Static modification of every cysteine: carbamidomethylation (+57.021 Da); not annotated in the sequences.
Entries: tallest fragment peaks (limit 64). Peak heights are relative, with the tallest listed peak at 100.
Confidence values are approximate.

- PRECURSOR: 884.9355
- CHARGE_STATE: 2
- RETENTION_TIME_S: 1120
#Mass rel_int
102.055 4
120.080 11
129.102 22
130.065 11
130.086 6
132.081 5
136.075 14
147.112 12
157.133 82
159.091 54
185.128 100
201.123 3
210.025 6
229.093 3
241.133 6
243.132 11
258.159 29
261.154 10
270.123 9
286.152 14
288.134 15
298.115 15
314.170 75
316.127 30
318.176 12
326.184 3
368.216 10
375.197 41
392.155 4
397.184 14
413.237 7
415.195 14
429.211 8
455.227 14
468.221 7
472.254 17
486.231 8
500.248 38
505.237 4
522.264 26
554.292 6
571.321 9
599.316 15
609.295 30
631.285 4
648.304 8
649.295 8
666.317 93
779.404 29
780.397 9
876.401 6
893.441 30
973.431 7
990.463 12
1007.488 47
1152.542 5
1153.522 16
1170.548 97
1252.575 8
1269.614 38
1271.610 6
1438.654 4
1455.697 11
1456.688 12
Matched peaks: 102.055: Imm-E | 120.080: Imm-F | 129.102: y1-H2O | 130.086: y1-NH3 | 136.075: Imm-Y | 147.112: y1 | 157.133: a2 | 159.091: Imm-W | 185.128: b2 | 229.093: int(NN) | 243.132: int(LE) | 258.159: int(WV-CO) | 261.154: y2 | 286.152: int(WV) | 288.134: int(EW-CO) | 298.115: int(EW-H2O) | 314.170: b3 | 316.127: int(EW) | 318.176: y3 | 375.197: y4 | 392.155: int(YNN) | 397.184: int(EWV-H2O) | 415.195: int(EWV) | 429.211: int(LEW) | 472.254: a4 | 500.248: b4 | 505.237: y5-NH3 | 522.264: y5 | 571.321: a5 | 599.316: b5 | 609.295: y6 | 648.304: y7-H2O | 649.295: y7-NH3 | 666.317: y7 | 779.404: y8 | 893.441: y9 | 973.431: b8-NH3 | 990.463: b8 | 1007.488: y10 | 1152.542: y11-H2O | 1153.522: y11-NH3 | 1170.548: y11 | 1269.614: y12 | 1455.697: y13 | 1456.688: y13 isotope
Possible peptides:
1. ALEWVYNNIGSFGGNK, very strong
Error: -0.9 ppm
Cleavages seen: 14 of 15
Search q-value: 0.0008
Neutral mass: 1767.856 Da
Order taken from the database: A1-L2

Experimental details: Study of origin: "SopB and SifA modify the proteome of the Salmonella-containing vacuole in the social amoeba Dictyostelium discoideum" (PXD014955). The study's record names Dictyostelium discoideum and Salmonella enterica subsp. enterica serovar Typhimurium str. 14028S. Sample conditions: fraction: gel slice 5. Proteins were proteolysed with trypsin. Fragmentation by HCD; spectra measured on Q Exactive.